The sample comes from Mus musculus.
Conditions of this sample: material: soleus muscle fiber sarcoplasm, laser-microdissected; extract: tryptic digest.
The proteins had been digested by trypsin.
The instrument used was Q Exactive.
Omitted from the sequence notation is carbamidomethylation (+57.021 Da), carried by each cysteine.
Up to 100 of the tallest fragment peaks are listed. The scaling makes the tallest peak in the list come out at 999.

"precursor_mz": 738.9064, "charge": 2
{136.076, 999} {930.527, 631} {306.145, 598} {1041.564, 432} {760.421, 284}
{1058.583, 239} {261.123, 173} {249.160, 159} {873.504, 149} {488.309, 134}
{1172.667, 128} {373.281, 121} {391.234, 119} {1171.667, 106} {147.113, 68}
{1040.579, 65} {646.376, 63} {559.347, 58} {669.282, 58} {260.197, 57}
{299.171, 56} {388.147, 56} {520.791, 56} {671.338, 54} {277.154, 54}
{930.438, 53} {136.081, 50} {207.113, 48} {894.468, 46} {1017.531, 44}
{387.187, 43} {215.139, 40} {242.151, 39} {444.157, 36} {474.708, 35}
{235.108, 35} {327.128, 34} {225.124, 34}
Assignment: AAYLQGLNSADLLK [99%]
Matched intensity: 86% | Bonds covered: 11 of 13 | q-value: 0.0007 | Taxon: Mus musculus | Measured neutral mass: 1475.798 Da | Order not fixed by the main ion series: A1-Y3
Ion assignments: imm(Y) 136.076, y1 147.113, int(AY-CO) 207.113, int(AY) 235.108, int(LQ) 242.151, int(YL-CO) 249.160, y2 260.197, int(YL) 277.154, int(LQG) 299.171, b3 306.145, y3 373.281, int(SADL) 387.187, int(NSAD) 388.147, y4 488.309, y10-H2O²⁺ 520.791, y5 559.347, y6 646.376, y7 760.421, y8 873.504, y9 930.527, y10-H2O 1040.579, y10-NH3 1041.564, y10 1058.583, y11 1171.667, y11+i 1172.667